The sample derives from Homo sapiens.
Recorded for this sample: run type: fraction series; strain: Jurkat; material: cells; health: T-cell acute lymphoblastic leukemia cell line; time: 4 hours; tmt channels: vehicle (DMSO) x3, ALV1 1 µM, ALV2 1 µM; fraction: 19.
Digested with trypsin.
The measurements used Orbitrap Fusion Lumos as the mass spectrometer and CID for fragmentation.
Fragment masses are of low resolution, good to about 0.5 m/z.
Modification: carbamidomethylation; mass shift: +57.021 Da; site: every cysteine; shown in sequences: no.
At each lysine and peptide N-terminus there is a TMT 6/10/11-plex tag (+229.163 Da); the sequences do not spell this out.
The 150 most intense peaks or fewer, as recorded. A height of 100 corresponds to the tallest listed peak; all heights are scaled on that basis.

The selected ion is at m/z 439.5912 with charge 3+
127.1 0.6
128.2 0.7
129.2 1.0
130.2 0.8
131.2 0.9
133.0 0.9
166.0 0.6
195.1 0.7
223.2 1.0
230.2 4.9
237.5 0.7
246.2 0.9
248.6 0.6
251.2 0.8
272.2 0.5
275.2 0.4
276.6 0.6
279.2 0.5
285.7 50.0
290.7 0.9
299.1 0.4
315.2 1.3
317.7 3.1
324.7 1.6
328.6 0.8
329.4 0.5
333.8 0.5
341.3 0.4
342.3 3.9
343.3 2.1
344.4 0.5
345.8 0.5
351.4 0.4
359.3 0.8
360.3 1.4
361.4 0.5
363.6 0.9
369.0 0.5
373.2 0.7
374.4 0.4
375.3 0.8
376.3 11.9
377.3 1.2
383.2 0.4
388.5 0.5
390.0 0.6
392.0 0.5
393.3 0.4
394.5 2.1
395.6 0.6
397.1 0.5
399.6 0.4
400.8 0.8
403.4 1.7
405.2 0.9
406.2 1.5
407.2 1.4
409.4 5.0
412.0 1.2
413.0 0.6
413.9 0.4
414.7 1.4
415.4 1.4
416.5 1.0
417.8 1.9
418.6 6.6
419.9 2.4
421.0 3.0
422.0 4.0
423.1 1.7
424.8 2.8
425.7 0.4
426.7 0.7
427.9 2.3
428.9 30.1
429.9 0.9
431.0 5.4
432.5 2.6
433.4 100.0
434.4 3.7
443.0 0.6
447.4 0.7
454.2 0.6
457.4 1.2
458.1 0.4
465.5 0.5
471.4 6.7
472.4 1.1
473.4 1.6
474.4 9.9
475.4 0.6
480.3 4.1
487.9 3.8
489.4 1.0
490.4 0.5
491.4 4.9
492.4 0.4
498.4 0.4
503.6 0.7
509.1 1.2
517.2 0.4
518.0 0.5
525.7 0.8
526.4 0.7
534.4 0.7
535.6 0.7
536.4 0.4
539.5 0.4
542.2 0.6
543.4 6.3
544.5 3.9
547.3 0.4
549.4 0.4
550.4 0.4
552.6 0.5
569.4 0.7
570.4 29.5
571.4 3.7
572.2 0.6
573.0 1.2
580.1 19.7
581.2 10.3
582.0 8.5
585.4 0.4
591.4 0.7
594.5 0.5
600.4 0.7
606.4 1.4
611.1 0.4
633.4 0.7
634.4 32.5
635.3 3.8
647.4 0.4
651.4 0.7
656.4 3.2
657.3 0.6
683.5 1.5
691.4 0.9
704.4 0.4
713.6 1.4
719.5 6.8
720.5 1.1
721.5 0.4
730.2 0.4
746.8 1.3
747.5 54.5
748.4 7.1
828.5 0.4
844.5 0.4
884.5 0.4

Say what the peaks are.
376.3: y1 +K
433.4: y2 +G
570.4: y3 +H
285.7: y3++
342.3: y4++ +I
487.9: y6++ +MC
474.4: b2 +IM
634.4: b3 +C
747.5: b4 +I
471.4: b6++ +HG
377.3: y1 isotope
434.4: y2 isotope
475.4: b2 isotope
571.4: y3 isotope
635.3: b3 isotope
748.4: b4 isotope

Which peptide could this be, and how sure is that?
IMCIHGK (confidence 99%)